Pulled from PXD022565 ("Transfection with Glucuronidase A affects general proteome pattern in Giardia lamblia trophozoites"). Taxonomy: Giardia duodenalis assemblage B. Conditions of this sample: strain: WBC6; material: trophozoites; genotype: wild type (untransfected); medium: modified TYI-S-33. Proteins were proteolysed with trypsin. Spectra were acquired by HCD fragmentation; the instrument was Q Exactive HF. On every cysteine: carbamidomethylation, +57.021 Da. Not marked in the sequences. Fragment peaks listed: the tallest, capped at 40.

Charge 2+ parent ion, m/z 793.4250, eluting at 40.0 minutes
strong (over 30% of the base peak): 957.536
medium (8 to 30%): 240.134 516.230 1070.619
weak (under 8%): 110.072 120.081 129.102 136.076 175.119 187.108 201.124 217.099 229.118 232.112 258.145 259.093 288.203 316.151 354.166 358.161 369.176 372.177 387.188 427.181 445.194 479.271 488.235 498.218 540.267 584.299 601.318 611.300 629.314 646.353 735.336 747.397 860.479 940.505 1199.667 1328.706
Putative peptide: ASVEEIPLTSAALER, 0.99
PTMs: none
Theoretical neutral mass: 1584.8359 Da
Error: -0.3 ppm
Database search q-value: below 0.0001
Labelled peaks:
y1+ 175.119
int SV 187.108
int VE-CO 201.124
int VE 229.118
b3-H2O+ 240.134
b3+ 258.145
int EE 259.093
int SVE 316.151
int EEI-H2O 354.166
int VEE 358.161
b4-H2O+ 369.176
int EEI 372.177
b4+ 387.188
int SVEE 445.194
y9++ 479.271
a5+ 488.235
b5-H2O+ 498.218
b5+ 516.230
a6+ 601.318
b6-H2O+ 611.300
b6+ 629.314
y6+ 646.353
y7+ 747.397
y8+ 860.479
b9+ 940.505
y9+ 957.536
y10+ 1070.619
y11+ 1199.667
y12+ 1328.706